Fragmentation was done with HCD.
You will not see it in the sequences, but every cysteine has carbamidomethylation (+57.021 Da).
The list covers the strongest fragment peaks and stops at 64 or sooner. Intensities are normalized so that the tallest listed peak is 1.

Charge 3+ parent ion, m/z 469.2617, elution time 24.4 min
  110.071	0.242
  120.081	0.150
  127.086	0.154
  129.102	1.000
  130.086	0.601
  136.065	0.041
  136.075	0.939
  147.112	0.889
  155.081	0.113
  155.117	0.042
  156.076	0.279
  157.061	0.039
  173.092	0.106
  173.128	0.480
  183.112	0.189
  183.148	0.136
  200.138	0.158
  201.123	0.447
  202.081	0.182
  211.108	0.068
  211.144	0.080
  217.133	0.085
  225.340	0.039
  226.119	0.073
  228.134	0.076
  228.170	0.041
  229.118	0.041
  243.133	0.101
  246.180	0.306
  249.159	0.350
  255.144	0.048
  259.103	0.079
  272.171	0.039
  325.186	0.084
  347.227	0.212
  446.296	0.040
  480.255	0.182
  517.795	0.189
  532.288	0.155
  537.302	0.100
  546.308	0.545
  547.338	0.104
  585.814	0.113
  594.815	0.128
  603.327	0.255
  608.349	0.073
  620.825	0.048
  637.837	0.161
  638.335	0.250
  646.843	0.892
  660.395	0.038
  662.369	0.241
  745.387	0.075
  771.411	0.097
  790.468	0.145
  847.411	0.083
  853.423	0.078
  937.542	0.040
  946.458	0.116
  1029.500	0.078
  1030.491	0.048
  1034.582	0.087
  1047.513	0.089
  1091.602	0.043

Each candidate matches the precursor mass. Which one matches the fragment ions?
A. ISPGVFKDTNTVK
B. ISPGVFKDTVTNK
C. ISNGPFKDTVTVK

Option C. Number of matched b and y ions: 6 for A, 4 for B and 15 for C.

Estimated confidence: confident, 99%
Peaks accounted for:
129.10: y1-H2O
646.84: y12++
147.11: y1
130.09: y1-NH3
546.31: y10++
173.13: a2
201.12: b2
246.18: y2
603.33: y11++
638.34: y12-NH3++
662.37: y6
347.23: y3
183.11: b2-H2O
517.80: y9++
202.08: internal-SN
637.84: y12-H2O++
127.09: internal-GP-CO
120.08: immonium F
790.47: y7
594.82: y11-NH3++
155.08: internal-GP
547.34: y5
537.30: y10-H2O++
1034.58: y9
259.10: internal-SNG
1091.60: y10
228.17: y2-H2O
446.30: y4
937.54: y8